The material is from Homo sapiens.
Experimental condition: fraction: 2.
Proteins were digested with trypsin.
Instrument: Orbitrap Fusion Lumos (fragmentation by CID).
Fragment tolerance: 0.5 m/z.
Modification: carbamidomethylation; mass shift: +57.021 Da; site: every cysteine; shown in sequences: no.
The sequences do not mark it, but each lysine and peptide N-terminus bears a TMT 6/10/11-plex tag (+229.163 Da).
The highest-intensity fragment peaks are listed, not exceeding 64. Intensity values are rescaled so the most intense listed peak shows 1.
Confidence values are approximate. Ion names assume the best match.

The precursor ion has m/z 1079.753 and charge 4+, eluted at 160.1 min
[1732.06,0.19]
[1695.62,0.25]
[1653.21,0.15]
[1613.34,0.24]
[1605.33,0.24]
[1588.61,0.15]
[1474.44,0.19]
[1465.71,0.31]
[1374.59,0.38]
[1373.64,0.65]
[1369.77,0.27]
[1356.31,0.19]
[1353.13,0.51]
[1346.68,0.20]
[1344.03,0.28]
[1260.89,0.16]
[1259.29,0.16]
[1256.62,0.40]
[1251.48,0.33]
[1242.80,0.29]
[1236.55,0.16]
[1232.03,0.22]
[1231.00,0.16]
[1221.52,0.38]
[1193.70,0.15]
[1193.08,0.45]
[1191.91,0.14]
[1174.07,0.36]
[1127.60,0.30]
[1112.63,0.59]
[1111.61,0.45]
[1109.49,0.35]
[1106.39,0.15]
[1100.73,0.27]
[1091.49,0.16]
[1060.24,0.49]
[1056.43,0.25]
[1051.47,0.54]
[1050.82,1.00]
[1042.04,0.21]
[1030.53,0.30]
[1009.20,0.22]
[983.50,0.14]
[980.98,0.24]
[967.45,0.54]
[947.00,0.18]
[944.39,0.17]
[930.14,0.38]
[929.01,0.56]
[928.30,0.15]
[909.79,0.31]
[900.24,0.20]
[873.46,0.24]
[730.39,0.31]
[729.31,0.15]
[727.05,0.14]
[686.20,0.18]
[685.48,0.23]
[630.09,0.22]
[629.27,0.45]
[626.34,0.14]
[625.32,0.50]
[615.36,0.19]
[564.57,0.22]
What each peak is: 625.32 [y5], 1111.61 [y9], 1373.64 [y11], 1109.49 [y20++], 1231.00 [y22++], 1474.44 [y26++], 1695.62 [y30++], 615.36 [b4], 729.31 [b5], 1056.43 [b8], 1127.60 [b9], 1256.62 [b10], 1369.77 [b11], 1193.08 [b20++], 1356.31 [b24-H2O++], 626.34 [y5 iso1], 1374.59 [y11 iso1]
Putative peptide: SLGQNPTEAELQDMINEVDADGN(deam)GTIDFPEFLTM(ox)MAR, tentative; else SLGQNPTEAELQDMIN(deam)EVDADGNGTIDFPEFLTMM(ox)AR, speculative; else SLGQNPTEAELQDMIN(deam)EVDADGNGTIDFPEFLTM(ox)MAR, speculative; else SLGQNPTEAELQDMINEVDADGNGTIDFPEFLTM(ox)MAR picked at isotope +1, speculative